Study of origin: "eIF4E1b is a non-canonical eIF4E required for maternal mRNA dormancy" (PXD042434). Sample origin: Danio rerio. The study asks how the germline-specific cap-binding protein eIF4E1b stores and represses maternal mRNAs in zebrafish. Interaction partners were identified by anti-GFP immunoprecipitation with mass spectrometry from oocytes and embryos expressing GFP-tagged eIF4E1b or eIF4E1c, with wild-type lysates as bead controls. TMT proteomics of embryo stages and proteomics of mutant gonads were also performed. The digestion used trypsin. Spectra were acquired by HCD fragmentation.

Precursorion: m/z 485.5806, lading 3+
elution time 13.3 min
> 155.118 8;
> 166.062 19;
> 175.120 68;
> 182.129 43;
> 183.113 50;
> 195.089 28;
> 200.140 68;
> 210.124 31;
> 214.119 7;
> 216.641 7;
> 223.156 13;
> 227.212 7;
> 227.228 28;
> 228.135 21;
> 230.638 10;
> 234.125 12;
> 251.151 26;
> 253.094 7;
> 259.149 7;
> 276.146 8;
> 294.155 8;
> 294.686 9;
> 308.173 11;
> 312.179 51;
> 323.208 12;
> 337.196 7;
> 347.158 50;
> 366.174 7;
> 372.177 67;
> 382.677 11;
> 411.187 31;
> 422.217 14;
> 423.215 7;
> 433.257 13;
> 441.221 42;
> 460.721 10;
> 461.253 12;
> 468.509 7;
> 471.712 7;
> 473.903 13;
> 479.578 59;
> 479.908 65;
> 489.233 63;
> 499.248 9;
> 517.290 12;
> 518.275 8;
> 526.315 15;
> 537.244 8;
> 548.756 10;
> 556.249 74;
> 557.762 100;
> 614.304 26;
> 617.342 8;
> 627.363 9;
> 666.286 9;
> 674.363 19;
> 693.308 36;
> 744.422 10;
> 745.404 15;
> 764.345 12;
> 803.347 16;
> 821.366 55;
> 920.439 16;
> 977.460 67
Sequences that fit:
* QVIHGVGAHDEHR (99%)
Precursor mass error: +1.7 ppm
Matched intensity: 81%
Cleavages seen: 11 of 12
Observed mass: 1453.720 Da
Ion assignments:
y(1)	175.120
y(2)	312.179
y(3)	441.221
y(4)	556.249
y(5)	693.308
y(5)++	347.158
y(6)	764.345
y(6)++	382.677
y(7)	821.366
y(7)++	411.187
y(8)	920.439
y(8)++	460.721
y(9)	977.460
y(9)++	489.233
y(10)++	557.762
y(10)+++	372.177
y(11)++	614.304
b(2)	228.135
y(3)-H2O	423.215
y(10)-H2O++	548.756
b(2)-H2O	210.124
b(3)-H2O	323.208
b(4)-NH3	461.253
b(4)-H2O++	230.638
b(5)-H2O	517.290
b(5)-NH3	518.275
b(5)-H2O++	259.149
b(6)-NH3	617.342
b(7)-NH3	674.363
b(7)-H2O++	337.196
b(8)-H2O	744.422
b(8)-NH3	745.404
b(10)-NH3++	499.248
a(2)	200.140
p-H2O+++	479.578
p-NH3+++	479.908
internal HG	195.089
internal GVG	214.119
internal IH-CO	223.156
internal IH	251.151
internal HD	253.094
internal HGV	294.155
internal IHG	308.173